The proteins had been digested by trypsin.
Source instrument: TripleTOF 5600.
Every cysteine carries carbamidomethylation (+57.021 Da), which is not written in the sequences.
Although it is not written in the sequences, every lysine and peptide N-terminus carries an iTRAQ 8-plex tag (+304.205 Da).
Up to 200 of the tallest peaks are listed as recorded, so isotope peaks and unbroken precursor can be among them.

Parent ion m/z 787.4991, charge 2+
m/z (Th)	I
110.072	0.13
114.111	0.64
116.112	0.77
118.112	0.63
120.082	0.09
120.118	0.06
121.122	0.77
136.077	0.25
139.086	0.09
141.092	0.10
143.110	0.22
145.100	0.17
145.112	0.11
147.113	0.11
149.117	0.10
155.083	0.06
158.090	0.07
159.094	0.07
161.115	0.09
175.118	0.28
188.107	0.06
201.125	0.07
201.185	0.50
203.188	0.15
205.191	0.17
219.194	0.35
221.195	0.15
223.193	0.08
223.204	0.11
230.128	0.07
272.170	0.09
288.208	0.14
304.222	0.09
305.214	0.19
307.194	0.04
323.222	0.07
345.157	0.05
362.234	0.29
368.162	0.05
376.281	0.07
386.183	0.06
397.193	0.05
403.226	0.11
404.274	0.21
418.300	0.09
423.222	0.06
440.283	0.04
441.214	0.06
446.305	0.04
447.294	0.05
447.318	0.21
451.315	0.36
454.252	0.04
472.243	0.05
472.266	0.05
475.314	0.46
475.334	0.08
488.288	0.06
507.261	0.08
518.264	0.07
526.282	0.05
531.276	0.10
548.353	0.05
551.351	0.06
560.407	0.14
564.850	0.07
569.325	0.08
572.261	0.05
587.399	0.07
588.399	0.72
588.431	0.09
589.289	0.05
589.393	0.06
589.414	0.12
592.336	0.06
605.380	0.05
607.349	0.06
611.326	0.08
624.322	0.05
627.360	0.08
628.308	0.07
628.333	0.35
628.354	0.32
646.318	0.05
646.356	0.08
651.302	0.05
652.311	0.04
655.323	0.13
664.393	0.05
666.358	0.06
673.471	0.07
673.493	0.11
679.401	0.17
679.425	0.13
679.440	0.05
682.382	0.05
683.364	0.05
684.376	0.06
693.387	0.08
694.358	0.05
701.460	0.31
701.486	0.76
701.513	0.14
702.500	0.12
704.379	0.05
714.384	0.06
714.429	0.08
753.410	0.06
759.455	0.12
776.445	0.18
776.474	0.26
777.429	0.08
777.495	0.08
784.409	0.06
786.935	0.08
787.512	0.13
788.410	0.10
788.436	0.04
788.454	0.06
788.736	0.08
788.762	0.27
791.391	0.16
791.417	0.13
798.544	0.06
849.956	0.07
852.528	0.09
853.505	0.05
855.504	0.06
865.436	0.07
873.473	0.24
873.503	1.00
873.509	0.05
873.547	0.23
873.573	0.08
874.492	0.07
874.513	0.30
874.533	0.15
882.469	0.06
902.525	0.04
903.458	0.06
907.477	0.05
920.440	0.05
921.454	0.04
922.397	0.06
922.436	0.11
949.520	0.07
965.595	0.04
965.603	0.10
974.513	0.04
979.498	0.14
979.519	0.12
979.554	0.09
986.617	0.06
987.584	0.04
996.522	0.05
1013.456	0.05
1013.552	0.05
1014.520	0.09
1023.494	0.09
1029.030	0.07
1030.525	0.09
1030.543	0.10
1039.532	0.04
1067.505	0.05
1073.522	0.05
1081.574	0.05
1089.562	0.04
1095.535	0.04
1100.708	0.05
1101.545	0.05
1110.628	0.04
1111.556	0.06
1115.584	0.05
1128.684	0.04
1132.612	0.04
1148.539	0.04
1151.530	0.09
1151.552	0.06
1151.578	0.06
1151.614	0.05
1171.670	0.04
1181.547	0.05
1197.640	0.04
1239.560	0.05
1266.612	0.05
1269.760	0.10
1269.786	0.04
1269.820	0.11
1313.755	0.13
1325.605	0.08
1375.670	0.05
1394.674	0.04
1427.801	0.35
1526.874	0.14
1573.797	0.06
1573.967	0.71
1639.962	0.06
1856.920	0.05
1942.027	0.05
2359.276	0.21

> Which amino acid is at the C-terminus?
Lysine (K)

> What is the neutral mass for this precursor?
1572.984 Da = 2 × (m/z − 1.00728).

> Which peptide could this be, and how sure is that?
GLLLPPPMK (confidence 99%)

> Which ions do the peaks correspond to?
- reporter ion, 114.11
- reporter ion, 116.11
- reporter ion, 118.11
- reporter ion, 120.12
- reporter ion, 121.12
- b1, 362.23
- a2, 447.32
- y1, 451.32
- b2, 475.31
- a3, 560.41
- b3, 588.40
- y3, 679.40
- b4, 701.49
- y4, 776.47
- b5, 798.54
- y5, 873.50